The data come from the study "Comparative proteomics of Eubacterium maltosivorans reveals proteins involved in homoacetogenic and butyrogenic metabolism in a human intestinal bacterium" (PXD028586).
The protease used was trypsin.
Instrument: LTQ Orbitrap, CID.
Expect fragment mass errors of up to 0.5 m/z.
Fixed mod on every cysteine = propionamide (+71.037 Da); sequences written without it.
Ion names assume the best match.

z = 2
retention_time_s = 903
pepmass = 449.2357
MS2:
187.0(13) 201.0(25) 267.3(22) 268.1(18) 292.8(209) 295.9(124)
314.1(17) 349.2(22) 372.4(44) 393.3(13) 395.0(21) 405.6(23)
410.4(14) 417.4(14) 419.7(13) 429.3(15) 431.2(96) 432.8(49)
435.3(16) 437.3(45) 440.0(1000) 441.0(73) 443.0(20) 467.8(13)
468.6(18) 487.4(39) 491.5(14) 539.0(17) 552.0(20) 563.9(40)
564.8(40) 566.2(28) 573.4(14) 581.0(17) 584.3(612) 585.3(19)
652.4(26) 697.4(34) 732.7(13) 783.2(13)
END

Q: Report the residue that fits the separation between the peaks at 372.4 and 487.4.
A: The peaks are 115.0 apart, matching aspartate (D) with residue mass 115.0.

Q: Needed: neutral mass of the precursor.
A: Subtract 1.00728 from the m/z and multiply the result by 2: 896.457 Da.

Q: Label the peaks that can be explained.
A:
  372.4 y4
  487.4 y5 +D
  584.3 y6 +P
  292.8 y6²⁺
  697.4 y7 +L
  349.2 y7²⁺
  295.9 b3-H2O
  652.4 a7
  440.0 precursor-H2O²⁺
  585.3 y6 M+1

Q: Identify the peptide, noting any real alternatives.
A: EALPDGPAK
Match confidence: near certain, 98%

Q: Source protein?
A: Aldehyde ferredoxin oxidoreductase (CPZ25_002030, A0A4P9C438), residues 555 to 563.

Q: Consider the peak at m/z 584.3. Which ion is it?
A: The ion at m/z 584.3 is y6, corresponding to the last 6 residues (PDGPAK), charge 1+.

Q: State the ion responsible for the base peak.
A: m/z 440.0 corresponds to precursor-H2O²⁺, i.e. the whole peptide after loss of water.

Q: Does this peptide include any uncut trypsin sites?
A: No missed sites.